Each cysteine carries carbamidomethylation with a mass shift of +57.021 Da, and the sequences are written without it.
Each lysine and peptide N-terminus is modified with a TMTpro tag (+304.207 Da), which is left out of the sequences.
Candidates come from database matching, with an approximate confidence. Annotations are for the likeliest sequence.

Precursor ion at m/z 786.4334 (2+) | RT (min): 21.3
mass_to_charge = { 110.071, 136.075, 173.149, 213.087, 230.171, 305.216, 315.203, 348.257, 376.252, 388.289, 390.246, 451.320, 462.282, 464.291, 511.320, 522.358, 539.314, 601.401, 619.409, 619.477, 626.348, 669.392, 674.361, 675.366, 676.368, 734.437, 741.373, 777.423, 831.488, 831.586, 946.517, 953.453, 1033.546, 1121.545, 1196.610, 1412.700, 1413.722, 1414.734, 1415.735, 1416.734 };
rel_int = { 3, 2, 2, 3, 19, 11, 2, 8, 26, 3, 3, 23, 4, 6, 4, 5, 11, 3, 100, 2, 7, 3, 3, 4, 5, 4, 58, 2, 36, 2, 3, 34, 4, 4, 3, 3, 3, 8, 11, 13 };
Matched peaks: 136.075 Imm-Y, 213.087 int. DP, 305.216 whole tag, 348.257 a(1), 376.252 b(1), 451.320 y(1), 511.320 a(2), 522.358 y(2), 539.314 b(2), 601.401 y(3)-H2O, 619.409 y(3), 626.348 b(3), 734.437 y(4), 741.373 b(4), 777.423 precursor-H2O++, 831.488 y(5), 946.517 y(6), 953.453 b(6), 1033.546 y(7), 1121.545 b(8), 1196.610 y(8)
Proposed sequence: AYSDPDPAK
Probability correct: 0.99
Close rivals: none in contention
Elemental formula: C58[13C]14H112N12[15N]4O22
Precursor error: +2.2 ppm
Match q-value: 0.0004
From protein: Homeobox protein Nkx-2.5 (NKX2-5, P52952)
Position in protein: 96-104
Protein's organism: Homo sapiens
Observed mass: 1570.852 Da
Order taken from the database: none

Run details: Sample species: Homo sapiens. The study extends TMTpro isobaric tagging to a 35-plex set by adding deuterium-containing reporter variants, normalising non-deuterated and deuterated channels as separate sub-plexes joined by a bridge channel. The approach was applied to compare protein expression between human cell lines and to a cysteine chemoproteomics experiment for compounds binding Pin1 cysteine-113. Sample conditions: material: cells. Cleaved with trypsin. Fragmentation: HCD.